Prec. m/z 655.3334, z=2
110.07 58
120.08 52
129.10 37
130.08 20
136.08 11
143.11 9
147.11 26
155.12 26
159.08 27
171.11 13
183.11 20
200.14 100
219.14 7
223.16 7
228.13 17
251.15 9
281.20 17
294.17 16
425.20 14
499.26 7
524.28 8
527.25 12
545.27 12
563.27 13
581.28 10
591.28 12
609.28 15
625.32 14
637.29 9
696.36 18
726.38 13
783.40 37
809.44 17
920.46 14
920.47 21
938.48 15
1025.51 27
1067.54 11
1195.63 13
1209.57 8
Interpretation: ELFHGPTYAFK (confidence 99%)
PTMs: none; Calculated mass: 1308.6503 Da; Precursor mass error: +1.5 ppm; Intensity explained: 33%; Specificity: one end was not made by the enzyme; Residues the ladder does not order: E1-L2, P6-F10
Interpreted peaks: H immonium 110.07, F immonium 120.08, y(1)-H2O 129.10, y(7) 783.40, y(1) 147.11, y(8) 920.46, y(6) 726.38, y(9) 1067.54, Y immonium 136.08

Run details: Peptides were produced with trypsin as the protease.